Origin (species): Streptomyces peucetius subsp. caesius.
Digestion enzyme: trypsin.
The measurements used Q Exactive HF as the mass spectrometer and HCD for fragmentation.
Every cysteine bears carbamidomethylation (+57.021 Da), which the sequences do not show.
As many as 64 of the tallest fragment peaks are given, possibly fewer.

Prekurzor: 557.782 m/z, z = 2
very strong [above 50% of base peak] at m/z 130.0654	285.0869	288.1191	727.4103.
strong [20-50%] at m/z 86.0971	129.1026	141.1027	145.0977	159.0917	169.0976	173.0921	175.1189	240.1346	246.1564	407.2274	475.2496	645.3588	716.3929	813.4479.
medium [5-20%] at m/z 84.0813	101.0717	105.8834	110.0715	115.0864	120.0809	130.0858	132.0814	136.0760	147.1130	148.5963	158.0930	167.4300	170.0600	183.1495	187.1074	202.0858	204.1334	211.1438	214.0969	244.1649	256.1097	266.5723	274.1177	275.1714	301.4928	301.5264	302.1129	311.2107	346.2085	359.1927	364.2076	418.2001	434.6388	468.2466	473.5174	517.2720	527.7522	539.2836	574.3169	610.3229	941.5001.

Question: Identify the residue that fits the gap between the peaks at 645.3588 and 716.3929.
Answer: Here the gap is 71.0341, a match for alanine (A) with its residue mass of 71.0371.

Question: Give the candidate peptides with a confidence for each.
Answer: WDPAAVEAAGK - 99%

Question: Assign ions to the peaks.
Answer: 84.0813 -> K-17 immonium | 129.1026 -> y1-18 | 130.0858 -> y1-17 | 147.1130 -> y1 | 159.0917 -> W immonium | 187.1074 -> y2-17 | 204.1334 -> y2 | 240.1346 -> int. PAA | 274.1177 -> a2 | 275.1714 -> y3 | 302.1129 -> b2 | 346.2085 -> y4 | 407.2274 -> y9(2+) | 468.2466 -> int. PAAVE | 475.2496 -> y5 | 539.2836 -> int. PAAVEA | 574.3169 -> y6 | 645.3588 -> y7 | 716.3929 -> y8 | 813.4479 -> y9
Likely interfering peptide: TADVPIVGDAR/2 at m/z 557.30, with 173.0921 -> b2 | 175.1189 -> y1 | 246.1564 -> y2 | 288.1191 -> b3 | 517.2720 -> y5 | 727.4103 -> y7 | 941.5001 -> y9